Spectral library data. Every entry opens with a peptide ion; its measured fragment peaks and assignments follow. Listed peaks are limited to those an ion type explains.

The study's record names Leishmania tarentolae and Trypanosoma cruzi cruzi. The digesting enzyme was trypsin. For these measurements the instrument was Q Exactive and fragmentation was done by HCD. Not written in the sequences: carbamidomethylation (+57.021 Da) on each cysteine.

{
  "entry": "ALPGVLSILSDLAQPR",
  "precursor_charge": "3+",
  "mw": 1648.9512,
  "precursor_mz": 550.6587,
  "mz": [157.134,471.269,254.150,786.409,584.351,155.081,185.128,272.172,699.378,175.119,367.233,201.123,400.233,454.264,428.215],
  "intensity": [999,744,585,584,430,392,391,391,319,276,269,236,173,168,127],
  "assignment": ["a2","y4","int. PGV","y7","y5","int. PG","b2","y2","y6","y1","int. LPGV","int. LS","y3","int. PGVLS","int. DLAQ"]
}
Chance of being right: 0.99

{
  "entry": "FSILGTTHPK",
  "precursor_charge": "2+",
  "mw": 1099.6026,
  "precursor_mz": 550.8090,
  "mz": [86.097,120.081,640.342,110.072,753.427,330.181,207.113,235.107,129.102,84.082,244.165,173.128,201.123,217.097,397.185,348.191,147.112,953.543],
  "intensity": [999,885,286,257,206,190,166,158,129,113,75,74,66,62,60,59,49,44],
  "assignment": ["Imm-L/I","Imm-F","y6","Imm-H","y7","b3-H2O","a2","b2","y1-H2O","Imm-K-NH3","y2","int. SI-CO","int. SI","b2-H2O","int. GTTH","b3","y1","y9"]
}
Chance of being right: 0.99

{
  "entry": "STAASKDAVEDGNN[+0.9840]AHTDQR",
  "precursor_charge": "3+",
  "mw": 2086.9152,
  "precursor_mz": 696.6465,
  "mz": [303.178,242.114,656.314,171.077,519.253,260.125,727.350,189.087,161.093,418.203,842.379,216.135,1013.442,331.161,328.661,732.353,364.178,831.426,175.119,507.224,661.318,1128.464,354.142,1257.516,1240.489,421.692,960.467,313.151,893.382,230.115,1075.496,209.104,771.833,950.436,402.200],
  "intensity": [999,296,202,200,192,155,151,138,135,107,105,103,91,89,77,72,71,71,67,67,67,62,51,51,47,44,41,40,40,39,38,36,34,33,32],
  "assignment": ["y2","b3-H2O","y5","b2-H2O","y4","b3","y6","b2","a2","y3","y7","int. SK","y9","b4","y5++","b8","y6++","b9","y1","y9++","b7","y10","int. HTD","y11","y11-NH3","y7++","b10","b4-H2O","b18++","int. AAS","b11","int. AH","y14++","y18++","int. ASKD"]
}
Chance of being right: 0.99